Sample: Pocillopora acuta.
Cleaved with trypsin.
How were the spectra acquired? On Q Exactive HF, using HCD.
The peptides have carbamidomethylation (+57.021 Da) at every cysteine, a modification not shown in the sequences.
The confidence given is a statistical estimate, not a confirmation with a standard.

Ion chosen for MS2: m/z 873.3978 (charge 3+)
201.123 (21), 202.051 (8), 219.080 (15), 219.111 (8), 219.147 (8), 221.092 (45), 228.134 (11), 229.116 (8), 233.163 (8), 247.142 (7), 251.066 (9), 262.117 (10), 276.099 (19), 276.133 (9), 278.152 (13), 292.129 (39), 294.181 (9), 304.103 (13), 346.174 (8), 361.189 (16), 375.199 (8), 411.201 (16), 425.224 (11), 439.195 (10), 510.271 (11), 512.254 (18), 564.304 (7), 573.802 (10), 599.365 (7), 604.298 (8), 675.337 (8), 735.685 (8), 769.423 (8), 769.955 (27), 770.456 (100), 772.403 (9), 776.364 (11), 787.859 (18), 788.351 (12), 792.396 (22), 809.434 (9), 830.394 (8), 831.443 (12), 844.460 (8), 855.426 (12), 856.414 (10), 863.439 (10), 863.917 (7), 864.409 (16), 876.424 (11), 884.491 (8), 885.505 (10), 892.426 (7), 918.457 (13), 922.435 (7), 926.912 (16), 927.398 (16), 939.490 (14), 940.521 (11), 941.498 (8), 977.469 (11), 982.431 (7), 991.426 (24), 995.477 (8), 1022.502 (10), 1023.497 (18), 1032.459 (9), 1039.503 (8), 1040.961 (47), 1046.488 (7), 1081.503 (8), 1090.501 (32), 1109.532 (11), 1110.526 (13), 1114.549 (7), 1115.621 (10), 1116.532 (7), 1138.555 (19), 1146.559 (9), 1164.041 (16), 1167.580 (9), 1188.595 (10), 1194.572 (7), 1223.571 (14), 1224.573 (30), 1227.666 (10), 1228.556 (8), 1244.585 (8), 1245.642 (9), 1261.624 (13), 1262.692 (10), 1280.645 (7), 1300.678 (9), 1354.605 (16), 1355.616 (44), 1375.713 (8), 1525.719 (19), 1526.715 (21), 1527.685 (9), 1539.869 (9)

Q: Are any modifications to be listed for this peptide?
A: No modifications to list.

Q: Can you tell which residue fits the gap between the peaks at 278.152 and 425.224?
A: The match is phenylalanine (F): gap 147.072, residue mass 147.068.

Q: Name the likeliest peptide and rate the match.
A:
#1 YGAFVVEYDGDRTEEDFLSFMK [near certain]

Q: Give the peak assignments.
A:
221.09	b2+
276.13	int(GAF)
278.15	y2+
292.13	b3+
375.20	int(GAFV)
411.20	a4+
425.22	y3+
439.20	b4+
512.25	y4+
772.40	y6+
787.86	y13++
926.91	y15++
982.43	y16-H2O++
991.43	y16++
1032.46	y17-NH3++
1040.96	y17++
1081.50	y18-H2O++
1090.50	y18++
1164.04	y19++
1228.56	y10-H2O+
1354.61	b12-H2O+
1355.62	b12-NH3+

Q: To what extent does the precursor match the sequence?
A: The calculated m/z equals 873.3967; accordingly, the error equals +1.3 ppm.

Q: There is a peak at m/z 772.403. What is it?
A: The peak at m/z 772.403 is assigned to y6+, which represents the last 6 residues (FLSFMK), charge 1+.

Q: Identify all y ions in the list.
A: y2, y3, y4, y6, y13, y15, y16, y17, y18 and y19.

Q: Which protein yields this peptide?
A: Thioredoxin domain-containing protein (pdam_00004871, A0A3M6TLX3, Pocillopora damicornis), residues 960 to 981; the same sequence is also encoded elsewhere (other genes: 1).